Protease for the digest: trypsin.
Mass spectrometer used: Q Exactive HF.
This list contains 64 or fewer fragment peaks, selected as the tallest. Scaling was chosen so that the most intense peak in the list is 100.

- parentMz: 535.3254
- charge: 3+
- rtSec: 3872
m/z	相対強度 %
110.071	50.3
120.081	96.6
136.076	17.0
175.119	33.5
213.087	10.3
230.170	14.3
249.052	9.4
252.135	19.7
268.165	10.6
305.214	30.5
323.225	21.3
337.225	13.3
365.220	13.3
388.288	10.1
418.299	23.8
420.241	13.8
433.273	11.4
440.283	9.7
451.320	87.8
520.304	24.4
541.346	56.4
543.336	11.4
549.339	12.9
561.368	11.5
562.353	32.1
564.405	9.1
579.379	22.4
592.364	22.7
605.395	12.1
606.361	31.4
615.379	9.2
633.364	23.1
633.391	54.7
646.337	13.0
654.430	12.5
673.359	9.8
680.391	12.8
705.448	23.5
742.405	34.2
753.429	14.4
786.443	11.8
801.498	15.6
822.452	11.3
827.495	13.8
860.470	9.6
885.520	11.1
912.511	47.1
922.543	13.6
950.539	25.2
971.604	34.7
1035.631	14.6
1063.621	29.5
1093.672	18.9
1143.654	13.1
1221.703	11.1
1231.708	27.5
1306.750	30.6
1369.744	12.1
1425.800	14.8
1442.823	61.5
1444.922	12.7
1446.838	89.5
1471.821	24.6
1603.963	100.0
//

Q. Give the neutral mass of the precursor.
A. 1602.954 Da, from (m/z − 1.00728) × 3.

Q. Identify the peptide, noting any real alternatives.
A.
- (tmtpro)-RGDGLFLPAVVR (0.99)

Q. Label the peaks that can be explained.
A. y1 (175.12), y5 (541.35), y6 (654.43), y7 (801.50), y9 (971.60), y11 (1143.65), b3 (633.36), b6 (950.54), b7 (1063.62), b9 (1231.71), b4-NH3 (673.36), b5-NH3 (786.44), a6 (922.54), a7 (1035.63), p (1603.96), int PAV (268.17), immonium F (120.08), cleaved tag (305.21)